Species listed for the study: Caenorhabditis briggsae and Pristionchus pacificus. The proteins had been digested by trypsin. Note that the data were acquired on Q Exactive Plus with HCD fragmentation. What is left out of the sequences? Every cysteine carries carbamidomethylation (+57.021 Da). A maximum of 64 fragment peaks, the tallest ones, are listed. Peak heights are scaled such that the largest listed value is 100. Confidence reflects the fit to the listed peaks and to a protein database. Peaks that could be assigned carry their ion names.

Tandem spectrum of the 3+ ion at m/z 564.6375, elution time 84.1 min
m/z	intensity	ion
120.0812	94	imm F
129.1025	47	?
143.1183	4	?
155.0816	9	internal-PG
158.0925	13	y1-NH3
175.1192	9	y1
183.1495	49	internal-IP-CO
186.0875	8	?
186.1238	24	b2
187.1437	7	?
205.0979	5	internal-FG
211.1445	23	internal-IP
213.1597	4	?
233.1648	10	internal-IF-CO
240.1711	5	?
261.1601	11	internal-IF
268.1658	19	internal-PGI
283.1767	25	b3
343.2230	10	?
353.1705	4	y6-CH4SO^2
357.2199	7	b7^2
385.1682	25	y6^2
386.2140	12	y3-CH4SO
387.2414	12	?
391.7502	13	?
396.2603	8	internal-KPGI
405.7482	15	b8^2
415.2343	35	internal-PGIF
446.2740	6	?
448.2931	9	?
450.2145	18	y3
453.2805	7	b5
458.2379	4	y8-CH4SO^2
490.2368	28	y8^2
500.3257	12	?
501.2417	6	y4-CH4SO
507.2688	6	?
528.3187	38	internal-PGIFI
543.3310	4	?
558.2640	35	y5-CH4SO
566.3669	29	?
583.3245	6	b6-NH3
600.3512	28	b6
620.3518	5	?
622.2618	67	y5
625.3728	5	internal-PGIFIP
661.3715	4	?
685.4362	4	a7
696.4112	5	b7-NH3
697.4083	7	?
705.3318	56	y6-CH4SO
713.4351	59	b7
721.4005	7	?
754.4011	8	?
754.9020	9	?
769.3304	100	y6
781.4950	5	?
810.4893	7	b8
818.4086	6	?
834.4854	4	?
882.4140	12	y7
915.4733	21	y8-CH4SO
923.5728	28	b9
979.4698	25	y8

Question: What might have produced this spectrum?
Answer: GKPGIFIPIFGDQM(+15.99)R (prob. 0.98)

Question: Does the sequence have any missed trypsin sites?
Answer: Count: 0.

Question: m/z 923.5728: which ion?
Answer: m/z 923.5728 is identified as b9, representing the first 9 residues (GKPGIFIPI), charge 1+.